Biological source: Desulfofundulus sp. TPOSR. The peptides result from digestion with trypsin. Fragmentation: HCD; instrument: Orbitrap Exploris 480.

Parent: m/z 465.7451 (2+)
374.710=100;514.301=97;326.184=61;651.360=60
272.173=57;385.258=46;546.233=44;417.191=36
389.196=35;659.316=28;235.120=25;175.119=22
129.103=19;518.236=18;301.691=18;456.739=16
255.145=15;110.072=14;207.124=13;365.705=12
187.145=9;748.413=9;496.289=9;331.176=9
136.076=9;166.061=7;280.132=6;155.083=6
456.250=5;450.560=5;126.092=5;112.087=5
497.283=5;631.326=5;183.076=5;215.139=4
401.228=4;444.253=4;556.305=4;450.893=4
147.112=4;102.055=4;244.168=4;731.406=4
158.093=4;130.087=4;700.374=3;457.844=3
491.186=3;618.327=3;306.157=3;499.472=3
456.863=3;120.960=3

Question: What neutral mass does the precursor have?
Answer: 929.476 Da, from (m/z − 1.00728) × 2.

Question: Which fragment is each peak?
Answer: y1 +R at 175.119, y2 +P at 272.173, y3 +I at 385.258, y4 +E at 514.301, y5 +H at 651.360, y5++ at 326.184, y6 +P at 748.413, y6++ at 374.710, b2 +[Gln->pyro-Glu]-QA at 183.076, b3 +P at 280.132, b4 +H at 417.191, b5 +E at 546.233, b6 +I at 659.316, y1-NH3 at 158.093, y2-NH3 at 255.145, y4-H2O at 496.289, y6-H2O++ at 365.705, y7-H2O++ at 401.228, a2 at 155.083, a4 at 389.196, a5 at 518.236, a6 at 631.326, prec-H2O++ at 456.739, int. PH-CO at 207.124, int. PH at 235.120, int. APH at 306.157, imm(E) at 102.055, imm(H) at 110.072, imm(R-NH3) at 112.087

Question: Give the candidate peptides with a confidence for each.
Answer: {"[Gln->pyro-Glu]-QAPHEIPR": "99%"}

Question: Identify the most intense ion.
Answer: The m/z 374.710 peak is y6++, meaning the last 6 residues (PHEIPR), charge 2+.

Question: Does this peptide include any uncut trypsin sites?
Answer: Zero.